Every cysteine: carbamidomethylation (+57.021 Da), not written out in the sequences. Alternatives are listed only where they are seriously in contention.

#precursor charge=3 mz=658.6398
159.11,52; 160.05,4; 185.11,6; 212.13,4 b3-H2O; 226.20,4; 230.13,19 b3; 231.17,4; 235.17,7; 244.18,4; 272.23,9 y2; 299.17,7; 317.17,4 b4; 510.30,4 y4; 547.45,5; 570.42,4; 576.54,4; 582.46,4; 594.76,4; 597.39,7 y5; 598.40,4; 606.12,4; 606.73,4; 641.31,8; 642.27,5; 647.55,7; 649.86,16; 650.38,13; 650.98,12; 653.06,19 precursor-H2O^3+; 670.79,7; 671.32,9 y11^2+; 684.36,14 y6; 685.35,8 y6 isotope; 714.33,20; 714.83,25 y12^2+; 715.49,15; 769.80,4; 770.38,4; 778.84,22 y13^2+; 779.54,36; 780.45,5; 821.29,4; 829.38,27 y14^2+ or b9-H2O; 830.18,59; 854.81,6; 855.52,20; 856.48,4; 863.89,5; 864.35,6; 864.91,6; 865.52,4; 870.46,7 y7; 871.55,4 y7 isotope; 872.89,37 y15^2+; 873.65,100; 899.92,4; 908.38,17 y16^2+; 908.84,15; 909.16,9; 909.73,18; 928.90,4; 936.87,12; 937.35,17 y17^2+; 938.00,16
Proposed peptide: TGASTESGRQEWSSTHPR
How sure: 0.99
Modifications: none | Elemental formula: C80H124N28O31 | Error: -0.6 ppm | Matched intensity: 31% | Bonds covered: 12 of 17 | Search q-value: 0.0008 | Protein match: Cornulin (CRNN, Q9UBG3) | Peptide ends: one end was not made by the enzyme | Order not shown by the fragments: G8-E11, T15-H16, P17-R18

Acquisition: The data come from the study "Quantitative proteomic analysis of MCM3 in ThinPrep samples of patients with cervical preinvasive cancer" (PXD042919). The sample analysed here came from Homo sapiens. Experimental condition: material: cervical cytology cells (ThinPrep liquid-based sample); method: Orbitrap Fusion Lumos, DDA. Digestion was done with trypsin. Expect fragment mass errors of up to 0.5 m/z.